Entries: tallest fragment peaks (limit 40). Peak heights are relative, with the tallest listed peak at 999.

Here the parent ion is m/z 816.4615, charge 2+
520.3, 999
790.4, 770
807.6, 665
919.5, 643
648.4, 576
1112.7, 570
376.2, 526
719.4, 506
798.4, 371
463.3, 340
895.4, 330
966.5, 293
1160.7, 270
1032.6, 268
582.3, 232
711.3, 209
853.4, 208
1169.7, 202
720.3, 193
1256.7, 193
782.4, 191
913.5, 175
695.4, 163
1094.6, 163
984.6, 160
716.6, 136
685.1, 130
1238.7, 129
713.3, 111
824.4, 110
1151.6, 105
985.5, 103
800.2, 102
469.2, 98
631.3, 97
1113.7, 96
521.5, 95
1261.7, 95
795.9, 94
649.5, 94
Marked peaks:
y1	376.2
y2	463.3
y3	520.3
y4	648.4
y5	719.4
y6	790.4
y7	919.5
y8	1032.6
y10	1160.7
y11	1261.7
y13(2+)	716.6
b10	913.5
b11	984.6
b12	1112.7
b13	1169.7
b14	1256.7
b7-18	582.3
b8-18	695.4
b9-18	824.4
b10-18	895.4
b11-18	966.5
b12-18	1094.6
b13-18	1151.6
b14-18	1238.7
y4-17 or y11(2+)	631.3
parent-18(2+)	807.6
y3 isotope	521.5
y4 isotope	649.5
y5 isotope	720.3
b11 isotope	985.5
b12 isotope	1113.7
Assignment: ISVATGALEAAQGSK[TMT6plex]
Conf.: 0.99
Mods: a TMT 6/10/11-plex tag on K15
Calculated mass: 1630.9093 Da
Explained intensity: 86%
Bonds covered: 11 of 14
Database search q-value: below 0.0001
Protein: Host cell factor 1 (HCFC1, P51610)
Position in protein: 1149-1163
Taxon: Homo sapiens

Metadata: Organism: Homo sapiens. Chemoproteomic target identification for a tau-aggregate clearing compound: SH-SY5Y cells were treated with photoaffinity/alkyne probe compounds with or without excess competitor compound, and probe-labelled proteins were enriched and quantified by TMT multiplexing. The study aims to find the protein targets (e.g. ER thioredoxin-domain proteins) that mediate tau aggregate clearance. Sample details: strain: SH-SY5Y; material: cell lysate; extract: streptavidin enrichment of probe-labelled proteins. The proteins were cleaved with trypsin. Precursors were fragmented using CID; instrument: Orbitrap Fusion Lumos. Fragments were measured at unit resolution, so match them within 0.5 m/z.